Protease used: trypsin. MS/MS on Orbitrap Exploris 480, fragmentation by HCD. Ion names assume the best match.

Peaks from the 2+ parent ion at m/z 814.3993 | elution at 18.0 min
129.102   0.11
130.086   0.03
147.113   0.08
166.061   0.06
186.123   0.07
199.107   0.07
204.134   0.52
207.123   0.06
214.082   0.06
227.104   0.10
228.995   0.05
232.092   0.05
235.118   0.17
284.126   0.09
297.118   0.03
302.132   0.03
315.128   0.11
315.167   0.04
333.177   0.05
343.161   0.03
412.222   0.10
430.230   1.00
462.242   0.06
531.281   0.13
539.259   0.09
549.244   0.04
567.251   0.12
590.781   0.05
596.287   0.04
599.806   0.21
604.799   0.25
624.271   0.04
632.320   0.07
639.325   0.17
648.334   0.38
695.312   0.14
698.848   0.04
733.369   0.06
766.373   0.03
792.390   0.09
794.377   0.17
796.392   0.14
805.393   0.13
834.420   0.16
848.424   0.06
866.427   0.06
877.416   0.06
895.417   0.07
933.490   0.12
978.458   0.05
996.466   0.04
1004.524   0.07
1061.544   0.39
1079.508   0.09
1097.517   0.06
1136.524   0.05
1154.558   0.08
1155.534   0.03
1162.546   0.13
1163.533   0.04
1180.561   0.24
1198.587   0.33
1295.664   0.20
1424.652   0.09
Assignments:
- 430.230: y4+
- 204.134: y2+
- 1061.544: y11+
- 648.334: y13++
- 1198.587: b13+
- 1180.561: b13-H2O+
- 599.806: y12++
- 1295.664: y13+
- 794.377: b9+
- 235.118: int. PH
- 639.325: y13-H2O++
- 834.420: y8+
- 695.312: b8+
- 531.281: y5+
- 805.393: p-H2O++
- 567.251: b6+
- 933.490: y9+
- 315.128: b4-H2O+
- 129.102: y1-H2O+
- 412.222: y4-H2O+
- 227.104: int. PE
- 1424.652: b15+
- 1079.508: b12-H2O+
- 539.259: a6+
- 284.126: int. PEG
- 147.113: y1+
- 895.417: b10+
- 199.107: int. TP
- 1004.524: y10+
- 632.320: y6+
- 186.123: y2-H2O+
- 877.416: b10-H2O+
- 1097.517: b12+
- 733.369: y7+
- 214.082: b3-H2O+
- 207.123: int. PH-CO
- 462.242: int. PHGAV
- 333.177: y3+
- 590.781: b13-H2O++
- 232.092: b3+
- 978.458: b11-H2O+
- 315.167: y3-H2O+
- 624.271: b7+
- 549.244: b6-H2O+
- 996.466: b11+
- 698.848: y14++
- 343.161: int. GSTP
- 130.086: y1-NH3+
Ranked matches:
#1 SGSTPHGAVTTTTPEGK [firm]
Molecular formula: C67H110N20O27
Monoisotopic mass: 1626.7849 Da
Intensity explained: 85%
Residues the ladder does not order: S1-S3